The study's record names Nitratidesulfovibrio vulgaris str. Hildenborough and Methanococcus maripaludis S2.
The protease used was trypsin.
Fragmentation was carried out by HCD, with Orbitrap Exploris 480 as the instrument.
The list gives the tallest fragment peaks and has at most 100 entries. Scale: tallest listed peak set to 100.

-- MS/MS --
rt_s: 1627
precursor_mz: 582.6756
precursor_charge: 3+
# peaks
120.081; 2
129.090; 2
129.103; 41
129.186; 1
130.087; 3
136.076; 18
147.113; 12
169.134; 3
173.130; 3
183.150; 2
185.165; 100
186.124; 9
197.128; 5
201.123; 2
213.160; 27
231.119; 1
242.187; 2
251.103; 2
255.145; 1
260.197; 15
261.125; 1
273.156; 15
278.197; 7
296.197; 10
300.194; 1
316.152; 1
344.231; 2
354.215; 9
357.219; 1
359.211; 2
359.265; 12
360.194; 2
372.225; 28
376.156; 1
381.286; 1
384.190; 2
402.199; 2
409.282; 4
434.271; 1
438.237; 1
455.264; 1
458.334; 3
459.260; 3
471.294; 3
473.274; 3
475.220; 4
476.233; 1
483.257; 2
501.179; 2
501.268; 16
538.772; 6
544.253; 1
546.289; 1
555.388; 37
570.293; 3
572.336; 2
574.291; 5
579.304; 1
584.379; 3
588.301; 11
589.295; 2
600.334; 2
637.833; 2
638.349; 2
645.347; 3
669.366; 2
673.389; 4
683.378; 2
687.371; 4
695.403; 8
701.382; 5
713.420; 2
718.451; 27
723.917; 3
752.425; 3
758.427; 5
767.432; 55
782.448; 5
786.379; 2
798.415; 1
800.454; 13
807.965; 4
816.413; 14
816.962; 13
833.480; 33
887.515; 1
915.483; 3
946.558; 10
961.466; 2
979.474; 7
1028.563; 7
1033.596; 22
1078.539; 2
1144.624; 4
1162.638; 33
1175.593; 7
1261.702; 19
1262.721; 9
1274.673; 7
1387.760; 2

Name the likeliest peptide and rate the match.
LVSGKVESIDYPVVIK, secure, 99%

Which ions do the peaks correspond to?
mz,ion
129.103,y1-H2O
130.087,y1-NH3
136.076,immonium Y
147.113,y1
169.134,internal-PV-CO
173.130,internal-SI-CO
185.165,a2
186.124,internal-GK
197.128,internal-PV
201.123,internal-SI
213.160,b2
242.187,y2-H2O
255.145,internal-SGK-H2O
260.197,y2
261.125,internal-YP
273.156,internal-SGK
278.197,y5^2
296.197,internal-PVV
300.194,b3
316.152,internal-VES
359.265,y3
360.194,internal-YPV
372.225,internal-VSGK
409.282,internal-PVVI
458.334,y4
459.260,internal-YPVV
475.220,internal-DYPV
555.388,y5
584.379,b6
695.403,y12^2
713.420,b7
718.451,y6
723.917,y13^2
758.427,y14-H2O^2
767.432,y14^2
782.448,b8-H2O
800.454,b8
807.965,y15-H2O^2
816.962,y15^2
833.480,y7
946.558,y8
1028.563,b10
1033.596,y9
1144.624,y10-H2O
1162.638,y10
1261.702,y11
1387.760,b13